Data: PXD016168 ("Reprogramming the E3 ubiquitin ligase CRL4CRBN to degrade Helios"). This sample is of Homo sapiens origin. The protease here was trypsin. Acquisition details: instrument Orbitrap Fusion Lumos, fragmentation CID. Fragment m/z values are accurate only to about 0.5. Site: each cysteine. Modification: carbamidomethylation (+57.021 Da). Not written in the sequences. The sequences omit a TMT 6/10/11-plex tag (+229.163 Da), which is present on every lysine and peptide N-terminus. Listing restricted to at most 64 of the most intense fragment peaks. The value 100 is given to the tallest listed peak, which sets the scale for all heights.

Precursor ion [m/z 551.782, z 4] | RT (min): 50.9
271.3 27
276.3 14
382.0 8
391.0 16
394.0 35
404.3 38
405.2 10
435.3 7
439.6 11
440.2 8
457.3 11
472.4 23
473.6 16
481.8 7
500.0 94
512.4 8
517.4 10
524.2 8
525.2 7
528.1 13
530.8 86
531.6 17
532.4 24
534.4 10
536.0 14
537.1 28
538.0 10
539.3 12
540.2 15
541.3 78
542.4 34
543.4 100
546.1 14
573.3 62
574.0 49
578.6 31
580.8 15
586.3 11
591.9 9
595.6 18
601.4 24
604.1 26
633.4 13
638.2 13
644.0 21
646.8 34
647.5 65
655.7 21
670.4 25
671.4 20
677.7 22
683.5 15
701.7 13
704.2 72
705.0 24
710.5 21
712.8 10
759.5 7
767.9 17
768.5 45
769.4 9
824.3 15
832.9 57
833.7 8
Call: LEASRPDFFNQEHQTR
Match confidence: 99%
Modifications: only the fixed ones; Calculated monoisotopic mass: 2203.0973 Da; Intensity explained: 46%; Bonds covered: 11 of 15; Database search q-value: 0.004; Observed mass: 2203.099 Da; Residues the ladder does not order: L1-E2, S4-R5, P6-D7, T15-R16
Ion assignments:
543.4 b3
500.0 b7^2+
541.3 y4
704.2 b10^2+
573.3 b8^2+
832.9 b12^2+
404.3 y3
394.0 b5^2+
542.4 y4 iso1
646.8 b9^2+
578.6 y14^3+
604.1 y9^2+
670.4 y5
472.4 b2
276.3 y2
405.2 y3 iso1